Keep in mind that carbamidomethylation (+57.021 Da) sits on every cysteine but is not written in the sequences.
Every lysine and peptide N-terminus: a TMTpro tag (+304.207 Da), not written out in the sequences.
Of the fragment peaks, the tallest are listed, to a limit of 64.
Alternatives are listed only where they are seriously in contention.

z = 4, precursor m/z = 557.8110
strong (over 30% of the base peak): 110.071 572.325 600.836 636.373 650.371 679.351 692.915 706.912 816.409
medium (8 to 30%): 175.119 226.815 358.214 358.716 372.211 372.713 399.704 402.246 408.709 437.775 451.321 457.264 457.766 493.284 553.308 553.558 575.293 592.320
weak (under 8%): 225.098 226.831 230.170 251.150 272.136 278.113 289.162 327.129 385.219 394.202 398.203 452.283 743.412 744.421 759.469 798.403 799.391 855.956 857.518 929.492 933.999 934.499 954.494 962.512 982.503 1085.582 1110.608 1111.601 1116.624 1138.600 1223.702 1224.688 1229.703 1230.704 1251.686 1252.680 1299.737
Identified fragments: 175.119 (y1 +R), 289.162 (y2 +N), 402.246 (y3 +L), 592.320 (y4 +W(kyn)), 679.351 (y5 +S), 816.409 (y6 +H), 408.709 (y6²⁺), 929.492 (y7 +I), 1085.582 (y9 +GV), 855.956 (y15²⁺), 933.999 (y17²⁺ +GV), 437.775 (b6²⁺), 572.325 (b9²⁺ +PGD), 600.836 (b10²⁺ +G), 1299.737 (b11 +V), 650.371 (b11²⁺), 706.912 (b12²⁺ +I), 272.136 (y2-NH3), 385.219 (y3-NH3), 575.293 (y4-NH3), 798.403 (y6-H2O), 799.391 (y6-NH3), 399.704 (y6-H2O²⁺), 857.518 (b6-NH3), 553.308 (precursor-H2O⁴⁺), 553.558 (precursor-NH3⁴⁺), 743.412 (precursor³⁺), 225.098 (internal HS), 251.150 (internal IH), 278.113 (internal SW(kyn)), 327.129 (internal PGDG), 110.071 (imm. H), 934.499 (y17²⁺ 13C)
Top hit: GGVSLRPGDGVIHSW(kyn)LNR
Confidence: 90%
Also possible: none in contention
Modified residues: oxidation to kynurenine on W15
Molecular formula: C91[13C]7H159N29[15N]2O28
Precursor mass error: +0.1 ppm
Explained intensity: 67%
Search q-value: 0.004
Measured neutral mass: 2227.215 Da
Order not shown by the fragments: G2-V3, S4-R6, P7-D9

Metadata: Peptides were produced with trypsin as the protease. These spectra were measured on Orbitrap Fusion Lumos.